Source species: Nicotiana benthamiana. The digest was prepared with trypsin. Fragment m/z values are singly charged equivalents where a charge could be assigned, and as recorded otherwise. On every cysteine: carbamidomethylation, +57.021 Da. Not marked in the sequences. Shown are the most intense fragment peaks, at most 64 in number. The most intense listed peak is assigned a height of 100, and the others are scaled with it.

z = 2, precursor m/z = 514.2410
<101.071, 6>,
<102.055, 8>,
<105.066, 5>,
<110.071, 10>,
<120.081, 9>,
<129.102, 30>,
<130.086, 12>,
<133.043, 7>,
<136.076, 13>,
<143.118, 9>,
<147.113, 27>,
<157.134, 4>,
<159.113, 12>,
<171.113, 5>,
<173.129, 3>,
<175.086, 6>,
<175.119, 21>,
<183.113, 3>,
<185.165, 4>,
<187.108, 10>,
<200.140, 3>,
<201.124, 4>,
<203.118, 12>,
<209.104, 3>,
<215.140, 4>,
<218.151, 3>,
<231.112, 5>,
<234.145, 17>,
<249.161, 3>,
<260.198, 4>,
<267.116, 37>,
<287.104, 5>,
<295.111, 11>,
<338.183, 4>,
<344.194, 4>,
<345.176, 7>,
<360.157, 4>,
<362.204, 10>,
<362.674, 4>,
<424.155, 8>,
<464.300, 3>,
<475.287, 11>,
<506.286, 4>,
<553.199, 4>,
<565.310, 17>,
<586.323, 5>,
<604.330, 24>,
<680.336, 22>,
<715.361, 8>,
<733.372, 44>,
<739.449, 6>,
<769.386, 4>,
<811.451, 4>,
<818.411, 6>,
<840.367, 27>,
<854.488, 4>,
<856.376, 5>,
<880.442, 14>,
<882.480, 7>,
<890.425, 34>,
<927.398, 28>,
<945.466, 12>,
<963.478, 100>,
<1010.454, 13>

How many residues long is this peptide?
The peptide is 8 residues long.

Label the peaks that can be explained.
y1 +K = 147.113, y2 +S = 234.145, y3 +Q = 362.204, y4 +I = 475.287, y5 +E = 604.330, y6 +E = 733.372, y7 +F = 880.442, b2 +M(+15.99)F = 295.111, b3 +E = 424.155, b4 +E = 553.199, y1-H2O = 129.102, y1-NH3 = 130.086, y3-H2O = 344.194, y3-NH3 = 345.176, y5-H2O = 586.323, y6-H2O = 715.361, b2-CH4SO = 231.112, b3-CH4SO = 360.157, a2 = 267.116, imm Q = 101.071, imm E = 102.055, imm F = 120.081

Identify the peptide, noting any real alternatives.
M(+15.99)FEEIQSK 0.99

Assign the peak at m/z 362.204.
m/z 362.204 is y3: the last 3 residues (QSK), charge 1+.

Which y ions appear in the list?
y1, y2, y3, y4, y5, y6 and y7.

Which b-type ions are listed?
b2, b3 and b4.

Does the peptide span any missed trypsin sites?
Zero.